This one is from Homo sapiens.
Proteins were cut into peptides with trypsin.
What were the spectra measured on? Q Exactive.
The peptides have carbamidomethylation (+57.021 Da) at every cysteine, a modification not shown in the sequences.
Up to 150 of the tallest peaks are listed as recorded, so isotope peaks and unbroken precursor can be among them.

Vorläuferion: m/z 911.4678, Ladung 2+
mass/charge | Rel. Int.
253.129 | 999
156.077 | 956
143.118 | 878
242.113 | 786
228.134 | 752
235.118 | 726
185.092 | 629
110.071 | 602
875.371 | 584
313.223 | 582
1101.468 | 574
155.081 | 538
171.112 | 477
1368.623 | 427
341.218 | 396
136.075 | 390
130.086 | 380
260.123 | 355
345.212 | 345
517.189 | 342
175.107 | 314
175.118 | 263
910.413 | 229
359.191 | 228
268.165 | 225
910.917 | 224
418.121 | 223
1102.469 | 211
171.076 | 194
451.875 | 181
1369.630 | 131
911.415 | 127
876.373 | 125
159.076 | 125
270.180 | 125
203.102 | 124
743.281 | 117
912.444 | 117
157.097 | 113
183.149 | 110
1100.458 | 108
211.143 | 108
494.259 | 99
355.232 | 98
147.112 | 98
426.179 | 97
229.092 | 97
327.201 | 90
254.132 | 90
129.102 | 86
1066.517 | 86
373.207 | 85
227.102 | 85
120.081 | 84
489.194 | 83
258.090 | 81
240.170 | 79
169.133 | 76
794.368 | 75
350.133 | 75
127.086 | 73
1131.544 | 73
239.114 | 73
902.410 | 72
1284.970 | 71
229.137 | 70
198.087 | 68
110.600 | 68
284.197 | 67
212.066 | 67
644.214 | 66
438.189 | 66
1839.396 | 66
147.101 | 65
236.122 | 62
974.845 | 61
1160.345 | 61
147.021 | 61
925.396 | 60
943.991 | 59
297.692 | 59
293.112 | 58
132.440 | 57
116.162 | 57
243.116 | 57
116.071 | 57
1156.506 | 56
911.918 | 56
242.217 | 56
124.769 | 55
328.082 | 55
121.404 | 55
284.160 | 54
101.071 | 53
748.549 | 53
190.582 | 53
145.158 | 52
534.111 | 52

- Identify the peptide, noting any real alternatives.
  AVGIIPGIPEPCCVPDK
Estimated confidence: almost certain

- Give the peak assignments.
  129.102 y1-H2O+
130.086 y1-NH3+
143.118 a2+
147.112 y1+
171.112 b2+
228.134 b3+
229.137 b3+ isotope
268.165 int IPG
270.180 int VGI
284.197 int GII
313.223 a4+
341.218 b4+
359.191 y3+
418.121 int PCC
494.259 int PGIPE
517.189 int PCCV
644.214 int PEPCC
743.281 int PEPCCV
875.371 y7+
876.373 y7+ isotope
1101.468 y9+
1102.469 y9+ isotope
1368.623 y12+
1369.630 y12+ isotope

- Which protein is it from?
  Growth/differentiation factor 10 (GDF10, P55107), residues 431 to 447.

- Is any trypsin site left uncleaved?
  Zero.

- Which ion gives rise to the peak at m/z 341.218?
  m/z 341.218 is identified as b4+, representing the first 4 residues (AVGI), charge 1+.